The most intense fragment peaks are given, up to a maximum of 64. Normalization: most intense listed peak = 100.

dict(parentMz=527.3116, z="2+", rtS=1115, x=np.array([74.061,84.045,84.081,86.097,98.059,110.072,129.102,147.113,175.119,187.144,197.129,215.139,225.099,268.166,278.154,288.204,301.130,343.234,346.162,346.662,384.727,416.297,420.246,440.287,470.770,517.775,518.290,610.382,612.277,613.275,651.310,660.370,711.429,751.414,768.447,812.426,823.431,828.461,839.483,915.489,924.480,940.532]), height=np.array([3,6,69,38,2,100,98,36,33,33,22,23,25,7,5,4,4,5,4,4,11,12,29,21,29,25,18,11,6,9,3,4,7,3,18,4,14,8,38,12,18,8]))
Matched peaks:
ion	m/z
Imm-H	110.072
Imm-K-NH3	84.081
y8	839.483
Imm-L/I	86.097
a2	187.144
y1	175.119
y8^2	420.246
y9^2	470.770
b2	215.139
b2-H2O	197.129
y7	768.447
y3	416.297
y7^2	384.727
y5	610.382
y9	940.532
b3-H2O	268.166
y6	711.429
y2	288.204
Imm-T	74.061
y7-NH3	751.414
First choice: LTAGTGHKLR [0.99]
Modified residues: none
Calculated monoisotopic mass: 1052.6091 Da
Share of listed intensity explained: 60%
Bonds covered: 8 of 9
Protein: Nuclear pore complex protein Nup160 (Nup160, Q9Z0W3)
Protein positions: 302-311
Taxon: Mus musculus
Observed mass: 1052.609 Da

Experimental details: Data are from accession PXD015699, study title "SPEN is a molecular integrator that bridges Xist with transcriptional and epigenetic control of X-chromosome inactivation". This one is from Mus musculus. Conditions of this sample: material: nuclear extract; extract: GFP-trap immunoprecipitate. Protein digestion was performed with trypsin. Spectra were recorded on Q Exactive HF-X using HCD fragmentation.